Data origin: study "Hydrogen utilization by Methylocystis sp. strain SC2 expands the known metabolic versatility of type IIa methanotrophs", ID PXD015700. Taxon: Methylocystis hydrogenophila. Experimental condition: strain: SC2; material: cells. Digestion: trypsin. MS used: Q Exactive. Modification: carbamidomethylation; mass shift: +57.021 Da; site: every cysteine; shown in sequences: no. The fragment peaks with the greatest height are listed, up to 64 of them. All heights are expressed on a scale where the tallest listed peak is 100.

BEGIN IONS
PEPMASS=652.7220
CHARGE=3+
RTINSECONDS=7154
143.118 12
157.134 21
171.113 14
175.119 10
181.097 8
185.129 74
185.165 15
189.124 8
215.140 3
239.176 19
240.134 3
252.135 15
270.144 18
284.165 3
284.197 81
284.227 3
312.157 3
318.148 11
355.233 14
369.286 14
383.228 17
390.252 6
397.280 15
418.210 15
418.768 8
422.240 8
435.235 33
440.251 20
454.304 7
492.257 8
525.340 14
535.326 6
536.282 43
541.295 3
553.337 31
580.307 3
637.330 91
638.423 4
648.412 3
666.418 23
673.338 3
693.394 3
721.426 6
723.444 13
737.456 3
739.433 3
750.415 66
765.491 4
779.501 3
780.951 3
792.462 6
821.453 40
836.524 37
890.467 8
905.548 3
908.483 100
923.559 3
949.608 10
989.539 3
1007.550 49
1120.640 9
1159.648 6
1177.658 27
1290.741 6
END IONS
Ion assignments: 175.12: y1 +R | 435.24: y3 +PY | 536.28: y4 +T | 637.33: y5 +T | 750.42: y6 +L | 821.45: y7 +A | 908.48: y8 +S | 1007.55: y9 +V | 1120.64: y10 +I | 1177.66: y11 +G | 1290.74: y12 +L | 185.13: b2 +IA | 284.20: b3 +V | 397.28: b4 +I | 666.42: b7 +PTA | 779.50: b8 +L | 836.52: b9 +G | 949.61: b10 +I | 418.21: y3-NH3 | 890.47: y8-H2O | 989.54: y9-H2O | 1159.65: y11-H2O | 648.41: b7-H2O | 157.13: a2 | 369.29: a4 | 638.42: a7 | 143.12: int(AV-CO) | 171.11: int(AV) | 215.14: int(LT) | 252.14: int(PTA-H2O) | 270.14: int(PTA) | 355.23: int(ALGI) | 383.23: int(IPTA) | 440.25: int(PTALG) | 553.34: int(PTALGI)
Rank 1: IAVIPTALGIVSALTTPYR (99%)
Molecular formula: C91H154N22O25
Calculated monoisotopic mass: 1955.1455 Da
Cleavages seen: 14 of 18
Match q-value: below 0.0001
Protein: LysR family transcriptional regulator (EHO51_01440, A0A3G8MB57)
Location: 94-112
Residues whose order the peaks leave open: I1-A2, P5-A7, P17-Y18